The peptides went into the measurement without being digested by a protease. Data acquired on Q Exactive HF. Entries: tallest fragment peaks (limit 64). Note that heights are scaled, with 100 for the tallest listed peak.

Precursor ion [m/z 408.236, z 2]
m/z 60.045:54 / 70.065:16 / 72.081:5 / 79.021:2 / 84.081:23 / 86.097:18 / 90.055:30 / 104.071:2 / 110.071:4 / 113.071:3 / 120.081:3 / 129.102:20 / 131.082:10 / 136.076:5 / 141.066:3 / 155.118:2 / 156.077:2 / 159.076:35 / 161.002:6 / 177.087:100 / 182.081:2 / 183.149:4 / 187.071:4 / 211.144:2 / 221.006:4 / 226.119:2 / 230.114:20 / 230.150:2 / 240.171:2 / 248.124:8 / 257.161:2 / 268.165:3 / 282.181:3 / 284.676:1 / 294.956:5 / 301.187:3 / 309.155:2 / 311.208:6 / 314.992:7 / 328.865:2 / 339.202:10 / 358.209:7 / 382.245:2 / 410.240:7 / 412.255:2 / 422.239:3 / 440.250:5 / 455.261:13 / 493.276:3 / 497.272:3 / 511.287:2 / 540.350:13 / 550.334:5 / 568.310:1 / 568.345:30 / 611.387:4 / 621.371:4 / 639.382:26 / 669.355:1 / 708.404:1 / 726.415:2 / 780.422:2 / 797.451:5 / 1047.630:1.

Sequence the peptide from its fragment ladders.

For precursor m/z 408.236 and charge 2+: neutral mass 814.457 Da.

Take water plus a proton (19.018) as the start and read the y series from the C-terminus:
y1 90.055: +71.037 = A
y2 177.087: +87.032 = S
y3 248.124: +71.037 = A
Mass difference, last y ion to MH+: 567.34 = an unassigned stretch

Reading the b ions from the N-terminus, with a proton (1.007) as the start:
b2 230.150: +229.143 = maybe K + T; order not shown
b3 301.187: +71.037 = A
b4 358.209: +57.022 = G
b5 455.261: +97.052 = P
b6 568.345: +113.084 = L/I
b7 639.382: +71.037 = A
b8 726.415: +87.033 = S
The gap from the last b ion to the whole peptide (MH+, less water) is 71.04, which corresponds to A

The steps fix [229.143 Da]AGPLASA, where a mass stands for residues that they leave open. Read L as L or I.

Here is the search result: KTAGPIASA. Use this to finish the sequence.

KT accounts for the 229.143 gap (calc. 229.143).
The peptide's calculated mass is 814.455 Da.

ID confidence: 0.99
Identified fragments: y2 at 177.09; immonium S at 60.05; y2-H2O at 159.08; b6 at 568.35; y1 at 90.06; b7 at 639.38; immonium K-NH3 at 84.08; y3-H2O at 230.11; immonium L/I at 86.10; immonium P at 70.07; a6 at 540.35; b5 at 455.26; internal-AGPI at 339.20; y3 at 248.12; b4 at 358.21; b6-H2O at 550.33; y5-H2O at 440.25; internal-PI-CO at 183.15; b7-H2O at 621.37; a7 at 611.39; y6-H2O at 497.27; b3 at 301.19; internal-GPI at 268.17; internal-PIA at 282.18; b2 at 230.15; internal-AGP at 226.12; internal-PI at 211.14; b8 at 726.42; y7-H2O at 568.31; b8-H2O at 708.40; y8-H2O at 669.36; b6(2+) at 284.68